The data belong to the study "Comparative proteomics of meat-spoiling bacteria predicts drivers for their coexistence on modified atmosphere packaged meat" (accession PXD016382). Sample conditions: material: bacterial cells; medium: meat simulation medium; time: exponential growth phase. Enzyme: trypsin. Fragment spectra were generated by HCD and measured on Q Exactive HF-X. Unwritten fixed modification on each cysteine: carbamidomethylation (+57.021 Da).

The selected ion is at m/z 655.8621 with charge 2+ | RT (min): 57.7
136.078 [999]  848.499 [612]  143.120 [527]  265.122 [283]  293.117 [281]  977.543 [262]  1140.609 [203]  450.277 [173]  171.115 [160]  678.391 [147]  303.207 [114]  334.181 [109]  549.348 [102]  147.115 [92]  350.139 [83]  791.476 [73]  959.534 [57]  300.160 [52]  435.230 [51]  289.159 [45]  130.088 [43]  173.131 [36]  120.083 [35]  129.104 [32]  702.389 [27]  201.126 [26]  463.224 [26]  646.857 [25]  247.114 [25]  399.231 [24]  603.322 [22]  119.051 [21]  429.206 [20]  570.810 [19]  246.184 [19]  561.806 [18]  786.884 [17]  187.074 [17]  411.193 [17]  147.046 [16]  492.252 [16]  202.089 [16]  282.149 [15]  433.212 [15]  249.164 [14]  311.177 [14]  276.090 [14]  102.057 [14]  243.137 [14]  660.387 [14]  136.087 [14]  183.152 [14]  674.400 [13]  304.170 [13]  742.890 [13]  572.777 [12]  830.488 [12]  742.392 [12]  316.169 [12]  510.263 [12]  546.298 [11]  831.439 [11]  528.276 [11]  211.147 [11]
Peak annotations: y1 +K 147.115, y2 +V 246.184, y3 +G 303.207, y4 +F 450.277, y5 +V 549.348, y6 +E 678.391, y7 +L 791.476, y8 +G 848.499, y9 +E 977.543, y10 +Y 1140.609, y10(2+) 570.810, b2 +GI 171.115, b3 +Y 334.181, b4 +E 463.224, y1-H2O 129.104, y1-NH3 130.088, y6-H2O 660.387, y8-H2O 830.488, y9-H2O 959.534, y10-H2O(2+) 561.806, b3-H2O 316.169, a2 143.120, a4 435.230, prec-H2O(2+) 646.857, internal EG 187.074, internal LE 243.137, internal YE-CO 265.122, internal EGL-H2O 282.149, internal YE 293.117, internal EGL 300.160, internal VFG 304.170, internal YEG 350.139, internal GLEV 399.231, internal EGLE 429.206, internal EVFG 433.212, immonium E 102.057, immonium F 120.083, immonium Y 136.078
Shortlist:
#1 GIYEGLEVFGVK, 99%
Modifications: none; Monoisotopic mass: 1309.6918 Da; Precursor error: +13.6 ppm; Matched intensity: 91%; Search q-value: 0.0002; Neutral mass: 1309.710 Da; Order taken from the database: G1-I2